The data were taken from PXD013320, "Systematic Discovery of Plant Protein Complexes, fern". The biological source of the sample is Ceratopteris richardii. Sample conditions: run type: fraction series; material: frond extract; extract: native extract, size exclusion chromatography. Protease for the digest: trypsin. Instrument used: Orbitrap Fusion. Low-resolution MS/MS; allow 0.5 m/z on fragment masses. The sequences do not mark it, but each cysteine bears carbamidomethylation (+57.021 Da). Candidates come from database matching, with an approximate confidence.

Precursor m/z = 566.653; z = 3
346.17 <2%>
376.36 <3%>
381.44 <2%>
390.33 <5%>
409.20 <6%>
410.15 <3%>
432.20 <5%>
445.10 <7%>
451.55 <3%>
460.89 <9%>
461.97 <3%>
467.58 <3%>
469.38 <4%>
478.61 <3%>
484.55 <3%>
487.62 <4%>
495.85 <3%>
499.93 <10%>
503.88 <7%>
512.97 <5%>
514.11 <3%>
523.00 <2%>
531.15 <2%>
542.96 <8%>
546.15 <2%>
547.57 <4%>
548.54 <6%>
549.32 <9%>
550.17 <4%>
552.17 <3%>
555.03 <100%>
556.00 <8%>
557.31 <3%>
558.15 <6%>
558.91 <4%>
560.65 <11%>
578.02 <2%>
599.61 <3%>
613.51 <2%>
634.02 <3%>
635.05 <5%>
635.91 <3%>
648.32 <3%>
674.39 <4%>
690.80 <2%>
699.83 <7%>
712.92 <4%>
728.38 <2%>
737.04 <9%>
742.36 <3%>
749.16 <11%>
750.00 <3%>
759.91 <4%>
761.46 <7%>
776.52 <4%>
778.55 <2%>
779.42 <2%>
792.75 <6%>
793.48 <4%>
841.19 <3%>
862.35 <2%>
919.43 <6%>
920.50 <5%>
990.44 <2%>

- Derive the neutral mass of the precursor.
  1696.937 Da, found by subtracting 1.00728 from the m/z and multiplying the difference by 3.

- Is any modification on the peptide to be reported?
  No.

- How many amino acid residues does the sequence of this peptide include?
  16 amino acid residues.

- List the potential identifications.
  QKLPQLAGTSIEGVEK
Conf.: 99%
Alternatives: none in contention

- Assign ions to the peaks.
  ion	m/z
y4	432.20
y6	674.39
y8	862.35
y10	990.44

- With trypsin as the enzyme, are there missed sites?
  Uncut after K2; total 1.

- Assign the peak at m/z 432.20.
  The signal at m/z 432.20 is annotated y4: the last 4 residues (GVEK), charge 1+.

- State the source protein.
  transketolase (KP509_07G039000, A0A8T2UDM8), residues 603 to 618.